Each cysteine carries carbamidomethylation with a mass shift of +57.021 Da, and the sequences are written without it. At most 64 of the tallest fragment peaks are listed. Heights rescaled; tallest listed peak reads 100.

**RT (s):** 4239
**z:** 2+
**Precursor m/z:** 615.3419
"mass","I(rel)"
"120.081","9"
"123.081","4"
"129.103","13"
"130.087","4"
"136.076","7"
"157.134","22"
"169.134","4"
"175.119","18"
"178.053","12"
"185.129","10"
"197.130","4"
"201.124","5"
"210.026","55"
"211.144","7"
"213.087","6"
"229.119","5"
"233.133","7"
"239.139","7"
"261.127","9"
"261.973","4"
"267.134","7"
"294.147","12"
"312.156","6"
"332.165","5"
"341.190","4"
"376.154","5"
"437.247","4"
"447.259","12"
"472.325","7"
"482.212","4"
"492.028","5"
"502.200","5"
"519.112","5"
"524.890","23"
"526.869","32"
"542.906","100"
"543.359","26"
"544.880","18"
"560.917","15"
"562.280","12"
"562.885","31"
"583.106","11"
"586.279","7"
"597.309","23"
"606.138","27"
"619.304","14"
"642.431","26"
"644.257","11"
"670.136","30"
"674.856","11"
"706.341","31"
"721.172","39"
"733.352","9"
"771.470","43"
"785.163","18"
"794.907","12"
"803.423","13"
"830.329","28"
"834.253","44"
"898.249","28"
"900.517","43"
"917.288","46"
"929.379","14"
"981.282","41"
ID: ETVEEVAVVVR, almost certain
Mods: none
Intensity explained: 16%
Source protein: Uncharacterized protein (CHLRE_05g242858v5, A0A2K3DSE3)
Precursor neutral mass: 1228.669 Da
Stretches of unproven order: E1-V3
Assignments:
900.517 → y(8)
771.470 → y(7)
543.359 → y(5)
642.431 → y(6)
175.119 → y(1)
472.325 → y(4)
213.087 → b(2)-H2O
312.156 → b(3)-H2O

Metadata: The sample material stems from Chlamydomonas reinhardtii. Conditions of this sample: material: isolated lipid droplets; treatment: nitrogen starvation; genotype: abhd1-1 knockout. Digestion protease: trypsin. Acquisition was done on Q Exactive HF.